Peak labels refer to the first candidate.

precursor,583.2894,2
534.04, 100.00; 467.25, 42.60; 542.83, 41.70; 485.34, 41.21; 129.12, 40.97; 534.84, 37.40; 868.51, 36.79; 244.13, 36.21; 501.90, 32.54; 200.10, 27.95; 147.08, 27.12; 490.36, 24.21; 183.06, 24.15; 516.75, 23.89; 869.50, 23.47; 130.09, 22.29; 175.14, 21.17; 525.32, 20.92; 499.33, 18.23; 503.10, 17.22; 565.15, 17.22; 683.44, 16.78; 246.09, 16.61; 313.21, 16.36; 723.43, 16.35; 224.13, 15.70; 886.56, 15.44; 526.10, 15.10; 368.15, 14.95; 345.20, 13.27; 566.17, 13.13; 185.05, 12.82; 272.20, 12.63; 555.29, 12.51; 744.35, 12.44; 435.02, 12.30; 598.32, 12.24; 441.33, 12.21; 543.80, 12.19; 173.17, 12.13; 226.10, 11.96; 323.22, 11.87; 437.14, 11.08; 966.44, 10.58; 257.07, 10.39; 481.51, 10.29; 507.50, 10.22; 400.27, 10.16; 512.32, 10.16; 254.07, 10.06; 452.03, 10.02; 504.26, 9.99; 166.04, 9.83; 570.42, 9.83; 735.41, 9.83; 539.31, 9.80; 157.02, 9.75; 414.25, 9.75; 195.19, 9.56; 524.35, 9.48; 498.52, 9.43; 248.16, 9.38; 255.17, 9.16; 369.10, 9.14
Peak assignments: y1-H2O 129.12 | y1 147.08 | b2-NH3 183.06 | b2 200.10 | y2 248.16 | b3 257.07 | y3 345.20 | b4-NH3 368.15 | y4-H3PO4 414.25 | y4 512.32 | p-H3PO4++ 534.04 | y5-H3PO4 570.42 | y6-H3PO4 683.44 | b7-H3PO4 723.43 | y8-H3PO4 868.51 | y8-H3PO4 M+1 869.50 | y8 966.44
Top hit: AQGQIRS[Phospho]PTK
Confidence in the match: firm, 99%
Could also be: none
PTMs: phosphorylation on S7; Formula: C45H81N16O18P; Error: -0.8 ppm; Cleavages seen: 6 of 9; Precursor neutral mass: 1164.564 Da; Order not shown by the fragments: A1-Q2, Q4-R6

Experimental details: The biological material was derived from Mus musculus. Acquired on Orbitrap Fusion Lumos. Fragment tolerance: 0.5 m/z.